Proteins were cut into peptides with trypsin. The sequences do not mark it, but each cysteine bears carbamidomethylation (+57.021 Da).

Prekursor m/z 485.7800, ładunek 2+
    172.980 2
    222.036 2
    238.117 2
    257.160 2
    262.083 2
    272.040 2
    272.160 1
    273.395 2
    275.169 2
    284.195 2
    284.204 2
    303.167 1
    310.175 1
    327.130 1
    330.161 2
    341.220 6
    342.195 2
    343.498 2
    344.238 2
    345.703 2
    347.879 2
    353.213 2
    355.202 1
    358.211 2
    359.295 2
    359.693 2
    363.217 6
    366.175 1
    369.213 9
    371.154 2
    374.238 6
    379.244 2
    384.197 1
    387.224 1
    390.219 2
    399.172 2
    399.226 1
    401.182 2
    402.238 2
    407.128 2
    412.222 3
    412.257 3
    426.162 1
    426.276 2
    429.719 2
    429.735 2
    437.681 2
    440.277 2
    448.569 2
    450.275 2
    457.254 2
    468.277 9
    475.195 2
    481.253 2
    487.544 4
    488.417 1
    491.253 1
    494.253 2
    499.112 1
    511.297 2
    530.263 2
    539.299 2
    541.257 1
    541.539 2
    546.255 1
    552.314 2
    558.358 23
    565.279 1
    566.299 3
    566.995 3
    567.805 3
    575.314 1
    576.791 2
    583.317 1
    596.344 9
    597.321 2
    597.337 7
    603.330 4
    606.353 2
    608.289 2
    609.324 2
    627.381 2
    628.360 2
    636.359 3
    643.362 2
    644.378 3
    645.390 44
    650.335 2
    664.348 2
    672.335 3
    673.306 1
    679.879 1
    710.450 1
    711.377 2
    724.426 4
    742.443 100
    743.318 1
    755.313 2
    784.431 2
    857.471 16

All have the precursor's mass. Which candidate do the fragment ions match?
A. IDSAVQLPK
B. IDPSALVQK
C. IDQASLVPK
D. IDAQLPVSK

Candidate B: IDPSALVQK. Series b and y, matched ions: 2 for A, 7 for B, 2 for C and 2 for D.

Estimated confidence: very high
Ion assignments:
257.160 y2-H2O
272.160 int SAL
275.169 y2
284.195 int ALV
369.213 int PSAL
371.154 int DPSA
374.238 y3
468.277 int PSALV
558.358 y5
597.321 b6
627.381 y6-H2O
628.360 y6-NH3
645.390 y6
724.426 y7-H2O
742.443 y7
857.471 y8